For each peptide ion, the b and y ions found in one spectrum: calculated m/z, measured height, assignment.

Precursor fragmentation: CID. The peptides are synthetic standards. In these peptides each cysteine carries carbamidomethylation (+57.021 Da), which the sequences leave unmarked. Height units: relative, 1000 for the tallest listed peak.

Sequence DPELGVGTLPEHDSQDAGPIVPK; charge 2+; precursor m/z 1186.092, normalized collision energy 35
m=512.235 i=10 b5+
m=553.371 i=20 y5+
m=610.392 i=10 y6+
m=611.304 i=30 b6+
m=668.325 i=10 b7+
m=681.429 i=70 y7+
m=769.373 i=20 b8+
m=880.944 i=20 y17++
m=881.400 i=20 b17++
m=882.457 i=50 b9+
m=909.911 i=10 b18++
m=930.479 i=20 y18++
m=958.989 i=60 y19++
m=1011.547 i=50 y10+
m=1015.531 i=100 y20++
m=1064.513 i=70 b21++
m=1080.053 i=90 y21++
m=1126.574 i=30 y11+
m=1128.579 i=1000 y22++
m=1245.611 i=30 b12+
m=1263.633 i=30 y12+
m=1360.638 i=30 b13+
m=1489.728 i=320 y14+
m=1575.729 i=40 b15+
m=1602.812 i=40 y15+
m=1690.755 i=60 b16+
m=1703.860 i=20 y16+
m=1760.881 i=50 y17+
m=1761.793 i=60 b17+
m=1818.814 i=20 b18+
m=1916.971 i=10 y19+

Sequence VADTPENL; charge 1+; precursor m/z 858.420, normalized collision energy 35
m=246.145 i=10 y2+
m=387.187 i=30 b4+
m=472.240 i=1000 y4+
m=484.240 i=10 b5+
m=573.288 i=100 y5+
m=613.283 i=80 b6+
m=688.315 i=40 y6+
m=727.326 i=170 b7+
m=759.352 i=10 y7+

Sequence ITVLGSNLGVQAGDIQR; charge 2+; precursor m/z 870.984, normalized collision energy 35
m=303.178 i=70 y2+
m=314.207 i=30 b3+
m=416.262 i=140 y3+
m=427.292 i=50 b4+
m=484.313 i=20 b5+
m=531.289 i=160 y4+
m=571.345 i=20 b6+
m=588.310 i=480 y5+
m=657.842 i=30 y13++
m=659.347 i=540 y6+
m=685.388 i=70 b7+
m=714.384 i=390 y14++
m=763.918 i=230 y15++
m=787.406 i=800 y7+
m=798.472 i=320 b8+
m=814.442 i=20 y16++
m=855.493 i=80 b9+
m=886.474 i=190 y8+
m=943.496 i=1000 y9+
m=954.562 i=240 b10+
m=1056.580 i=260 y10+
m=1082.620 i=210 b11+
m=1153.658 i=250 b12+
m=1170.623 i=170 y11+
m=1210.679 i=90 b13+
m=1257.655 i=150 y12+
m=1314.676 i=390 y13+
m=1325.706 i=110 b14+
m=1427.760 i=50 y14+
m=1438.790 i=80 b15+
m=1526.828 i=10 y15+
m=1566.849 i=80 b16+

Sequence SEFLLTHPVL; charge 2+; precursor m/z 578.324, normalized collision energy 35
m=217.082 i=163 b2+
m=231.170 i=22 y2+
m=328.223 i=207 y3+
m=364.150 i=207 b3+
m=396.753 i=11 y7++
m=463.243 i=33 b8++
m=465.282 i=315 y4+
m=470.287 i=250 y8++
m=477.234 i=250 b4+
m=512.777 i=1000 b9++
m=534.808 i=98 y9++
m=566.330 i=511 y5+
m=590.318 i=141 b5+
m=679.414 i=391 y6+
m=691.366 i=163 b6+
m=792.498 i=196 y7+
m=828.425 i=250 b7+
m=925.478 i=43 b8+
m=939.566 i=304 y8+
m=1024.546 i=130 b9+

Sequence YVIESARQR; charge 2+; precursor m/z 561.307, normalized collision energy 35
m=175.119 i=362 y1+
m=263.139 i=913 b2+
m=265.662 i=29 y4++
m=303.178 i=333 y2+
m=309.178 i=898 y5++
m=373.699 i=174 y6++
m=376.223 i=188 b3+
m=410.222 i=29 b7++
m=430.241 i=1000 y7++
m=459.279 i=130 y3+
m=474.251 i=58 b8++
m=479.775 i=319 y8++
m=505.266 i=246 b4+
m=530.316 i=420 y4+
m=592.298 i=29 b5+
m=617.348 i=551 y5+
m=663.335 i=29 b6+
m=746.390 i=246 y6+
m=819.436 i=304 b7+
m=859.474 i=304 y7+
m=947.495 i=493 b8+

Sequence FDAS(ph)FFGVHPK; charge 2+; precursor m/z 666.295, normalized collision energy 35
m=244.166 i=480 y2+
m=263.103 i=290 b2+
m=334.140 i=110 b3+
m=342.695 i=10 y6++
m=381.224 i=730 y3+
m=416.229 i=10 y7++
m=480.293 i=170 y4+
m=499.728 i=110 y8++
m=501.138 i=80 b4+
m=535.247 i=470 y9++
m=537.314 i=1000 y5+
m=544.716 i=60 b9++
m=592.760 i=180 y10++
m=593.242 i=90 b10++
m=648.207 i=510 b5+
m=684.383 i=850 y6+
m=795.275 i=10 b6+
m=831.451 i=360 y7+
m=998.450 i=170 y8+
m=1069.487 i=80 y9+
m=1088.424 i=460 b9+
m=1184.514 i=70 y10+
m=1185.476 i=60 b10+